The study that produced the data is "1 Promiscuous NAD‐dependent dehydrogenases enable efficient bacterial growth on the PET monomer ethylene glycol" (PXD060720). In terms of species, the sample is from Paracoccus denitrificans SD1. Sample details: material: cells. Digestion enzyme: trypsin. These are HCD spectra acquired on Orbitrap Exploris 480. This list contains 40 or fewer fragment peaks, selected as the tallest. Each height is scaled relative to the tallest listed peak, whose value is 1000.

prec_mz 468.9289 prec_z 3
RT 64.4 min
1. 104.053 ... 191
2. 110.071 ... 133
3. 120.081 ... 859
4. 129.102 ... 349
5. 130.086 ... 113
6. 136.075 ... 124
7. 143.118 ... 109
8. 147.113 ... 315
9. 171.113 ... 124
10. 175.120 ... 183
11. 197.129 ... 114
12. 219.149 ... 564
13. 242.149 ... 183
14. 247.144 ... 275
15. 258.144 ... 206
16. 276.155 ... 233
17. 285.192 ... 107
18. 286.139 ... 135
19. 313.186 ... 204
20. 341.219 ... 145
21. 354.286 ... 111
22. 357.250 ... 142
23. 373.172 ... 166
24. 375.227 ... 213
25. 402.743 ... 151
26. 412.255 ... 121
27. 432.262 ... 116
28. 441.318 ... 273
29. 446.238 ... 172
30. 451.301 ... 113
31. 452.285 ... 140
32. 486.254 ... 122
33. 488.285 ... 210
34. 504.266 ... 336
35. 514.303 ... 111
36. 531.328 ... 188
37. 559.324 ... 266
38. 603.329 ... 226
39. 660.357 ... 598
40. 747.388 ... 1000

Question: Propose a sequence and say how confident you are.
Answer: FVLGAAVSGVEVEK (high)

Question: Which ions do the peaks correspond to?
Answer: immonium F (120.081), y1-H2O (129.102), y1-NH3 (130.086), LG-CO internal (143.118), y1 (147.113), LG internal (171.113), a2 (219.149), LGA internal (242.149), b2 (247.144), y2-H2O (258.144), y2 (276.155), GVE internal (286.139), LGAA internal (313.186), VLGA internal (341.219), SGVE internal (373.172), y3 (375.227), y4-H2O (486.254), b5 (488.285), y4 (504.266), a6 (531.328), b6 (559.324), y5 (603.329), y6 (660.357), y7 (747.388)

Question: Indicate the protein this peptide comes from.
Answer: Dihydrolipoyl dehydrogenase (Pden_0551, A1AZG9), residues 229 to 242.

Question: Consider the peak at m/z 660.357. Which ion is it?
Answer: Assignment for m/z 660.357: y6, i.e. the last 6 residues (GVEVEK), charge 1+.

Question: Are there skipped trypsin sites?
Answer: Zero.